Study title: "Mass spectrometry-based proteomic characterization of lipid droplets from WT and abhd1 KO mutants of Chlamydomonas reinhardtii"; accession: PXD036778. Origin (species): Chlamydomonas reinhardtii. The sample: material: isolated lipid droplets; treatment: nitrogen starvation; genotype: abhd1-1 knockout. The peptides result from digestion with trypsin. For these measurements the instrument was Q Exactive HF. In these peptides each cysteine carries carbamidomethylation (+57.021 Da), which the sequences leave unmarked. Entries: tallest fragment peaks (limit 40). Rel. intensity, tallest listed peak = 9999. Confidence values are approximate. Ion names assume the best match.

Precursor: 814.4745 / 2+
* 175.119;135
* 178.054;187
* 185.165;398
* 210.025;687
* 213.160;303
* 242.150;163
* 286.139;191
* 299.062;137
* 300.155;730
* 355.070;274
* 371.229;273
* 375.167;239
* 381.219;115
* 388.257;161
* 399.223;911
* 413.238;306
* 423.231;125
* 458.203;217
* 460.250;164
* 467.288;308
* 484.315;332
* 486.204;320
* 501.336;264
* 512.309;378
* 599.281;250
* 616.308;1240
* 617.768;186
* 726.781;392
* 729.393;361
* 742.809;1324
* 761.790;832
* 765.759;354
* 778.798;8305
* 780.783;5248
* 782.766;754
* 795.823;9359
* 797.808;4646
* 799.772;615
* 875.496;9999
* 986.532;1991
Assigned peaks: {"388.257": "y3", "501.336": "y4", "875.496": "y8", "213.160": "b2", "399.223": "b4", "512.309": "b5", "371.229": "y3-NH3", "484.315": "y4-NH3", "986.532": "y9-NH3", "381.219": "b4-H2O", "185.165": "a2", "286.139": "int VGE", "300.155": "int GEL", "375.167": "int PGGY", "413.238": "int GELL", "616.308": "int PGGYLQ"}
Putative peptide: IVGELLQPGGYLQLK [very likely, 90%]
Formula: C76H126N18O21
Calculated mass: 1626.9345 Da
Explained intensity: 34%
Backbone bonds with an ion: 6 of 14
Protein match: Squalene monooxygenase (CHLRE_17g734644v5, A0A2K3CR99)
Protein positions: 70-84
Taxon: Chlamydomonas reinhardtii
Stretches of unproven order: I1-V2, G3-E4, L6-Q7, P8-Y11, Q13-K15